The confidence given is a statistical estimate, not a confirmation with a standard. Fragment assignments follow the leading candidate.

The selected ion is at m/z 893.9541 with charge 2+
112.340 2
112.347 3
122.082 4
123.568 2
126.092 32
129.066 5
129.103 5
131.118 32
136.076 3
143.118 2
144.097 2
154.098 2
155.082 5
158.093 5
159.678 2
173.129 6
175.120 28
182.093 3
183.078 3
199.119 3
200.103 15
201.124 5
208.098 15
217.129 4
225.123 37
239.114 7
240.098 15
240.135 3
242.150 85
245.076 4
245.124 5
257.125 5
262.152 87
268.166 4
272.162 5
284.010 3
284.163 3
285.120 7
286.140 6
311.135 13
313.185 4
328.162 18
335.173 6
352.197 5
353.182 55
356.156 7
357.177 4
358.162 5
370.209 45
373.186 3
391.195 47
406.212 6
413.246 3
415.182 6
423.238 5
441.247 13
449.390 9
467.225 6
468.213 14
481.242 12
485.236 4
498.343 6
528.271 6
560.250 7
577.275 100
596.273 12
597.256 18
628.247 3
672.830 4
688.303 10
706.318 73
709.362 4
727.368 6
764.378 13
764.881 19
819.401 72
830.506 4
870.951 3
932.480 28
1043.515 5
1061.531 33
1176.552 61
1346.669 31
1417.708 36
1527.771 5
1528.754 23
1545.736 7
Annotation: 126.092 -> Imm-K(ac)-17; 143.118 -> Imm-K(ac); 158.093 -> y1-17; 175.120 -> y1; 200.103 -> int. QA; 225.123 -> b2-17; 242.150 -> b2; 245.076 -> int. DE; 245.124 -> y2-17; 257.125 -> int. QQ; 262.152 -> y2; 286.140 -> int. K[+42.0106]D; 328.162 -> int. QQA; 352.197 -> b3-18; 353.182 -> b3-17; 357.177 -> int. AK[+42.0106]D; 358.162 -> int. DEI; 370.209 -> b3; 373.186 -> y3-18; 391.195 -> y3; 415.182 -> int. K[+42.0106]DE; 423.238 -> b4-18; 441.247 -> b4; 485.236 -> int. QAK[+42.0106]D; 528.271 -> int. K[+42.0106]DEI; 560.250 -> y4-17; 577.275 -> y4; 688.303 -> y5-18; 706.318 -> y5; 764.378 -> y12-18(2+); 764.881 -> y12-18(2+)+i; 819.401 -> y6; 932.480 -> y7; 1043.515 -> y8-18; 1061.531 -> y8; 1176.552 -> y9; 1346.669 -> y10; 1417.708 -> y11
Best match: LQQAK[+42.0106]DEILEWESR
Estimated confidence: 0.99
Modifications: acetylation on K5; Chemical formula: C78H123N21O27; Theoretical neutral mass: 1785.8897 Da; Explained intensity: 76%; Backbone bonds with an ion: 12 of 13; Protein: Sorting nexin-1 (SNX1, Q13596); Protein positions: 446-459; Taxon: Homo sapiens

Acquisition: Organism of origin: Homo sapiens. Enzymatic digestion was performed using trypsin. Fragment ions were generated by HCD.